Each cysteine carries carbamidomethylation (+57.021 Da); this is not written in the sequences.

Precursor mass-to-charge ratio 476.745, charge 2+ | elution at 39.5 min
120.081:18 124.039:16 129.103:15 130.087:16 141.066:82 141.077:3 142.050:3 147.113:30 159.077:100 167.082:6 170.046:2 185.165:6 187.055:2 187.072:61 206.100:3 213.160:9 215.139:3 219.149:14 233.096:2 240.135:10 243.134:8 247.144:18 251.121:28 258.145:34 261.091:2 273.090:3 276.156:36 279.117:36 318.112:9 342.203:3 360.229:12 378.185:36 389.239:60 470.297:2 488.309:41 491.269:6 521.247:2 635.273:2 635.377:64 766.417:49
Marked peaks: 147.113 is y(1) | 276.156 is y(2) | 389.239 is y(3) | 488.309 is y(4) | 635.377 is y(5) | 766.417 is y(6) | 187.072 is b(2) | 318.112 is b(3) | 129.103 is y(1)-H2O | 130.087 is y(1)-NH3 | 258.145 is y(2)-H2O | 470.297 is y(4)-H2O | 159.077 is a(2) | 185.165 is VL-CO internal | 213.160 is VL internal | 215.139 is LE-CO internal | 219.149 is FV-CO internal | 233.096 is EM-CO internal | 243.134 is LE internal | 247.144 is FV internal | 251.121 is MF-CO internal | 261.091 is EM internal | 279.117 is MF internal | 342.203 is VLE internal | 360.229 is FVL internal | 378.185 is MFV internal | 491.269 is MFVL internal | 120.081 is immonium F
Ranking:
1. GEMFVLEK, 99%
Formula: C43H69N9O13S
Explained intensity: 84%
Bond coverage: 6 of 7
Protein: Beta-crystallin B1 (CRYBB1, P07318)
Residues: 112-119
Protein's organism: Bos taurus
Precursor neutral mass: 951.475 Da

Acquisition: The sample analysed here came from Bos taurus. Sample conditions: material: lens cortex (laser capture microdissected). Cleavage enzyme: trypsin. Fragment spectra were generated by HCD and measured on Q Exactive Plus.